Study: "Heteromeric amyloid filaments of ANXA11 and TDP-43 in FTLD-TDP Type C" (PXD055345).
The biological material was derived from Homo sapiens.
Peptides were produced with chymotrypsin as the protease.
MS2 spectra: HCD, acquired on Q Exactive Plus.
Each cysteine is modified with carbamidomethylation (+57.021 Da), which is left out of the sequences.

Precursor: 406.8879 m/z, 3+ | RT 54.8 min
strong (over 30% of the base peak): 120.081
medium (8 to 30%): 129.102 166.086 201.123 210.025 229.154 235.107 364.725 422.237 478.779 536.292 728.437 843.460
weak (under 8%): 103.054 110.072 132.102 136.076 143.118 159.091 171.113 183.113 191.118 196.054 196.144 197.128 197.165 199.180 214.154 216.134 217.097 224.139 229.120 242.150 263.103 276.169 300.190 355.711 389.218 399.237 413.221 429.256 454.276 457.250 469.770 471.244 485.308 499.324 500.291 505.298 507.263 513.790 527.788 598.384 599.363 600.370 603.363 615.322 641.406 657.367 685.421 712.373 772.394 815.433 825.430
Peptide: FDIDSGRKAPL
P(correct): 0.99
Modifications: none | Monoisotopic mass: 1217.6404 Da | Share of listed intensity explained: 61% | Bond coverage: 8 of 10 | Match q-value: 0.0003 | Protein match: Plasma membrane calcium-transporting ATPase 4 (ATP2B4, P23634) | Location: 942-952 | Protein's organism: Homo sapiens
Annotation: 132.102 is y1; 229.154 is y2; 300.190 is y3; 641.406 is y6; 728.437 is y7; 364.725 is y7(2+); 843.460 is y8; 422.237 is y8(2+); 478.779 is y9(2+); 536.292 is y10(2+); 263.103 is b2; 469.770 is y9-H2O(2+); 235.107 is a2; 201.123 is internal DI-CO; 229.120 is internal DI; 429.256 is internal SGRK; 120.081 is imm. F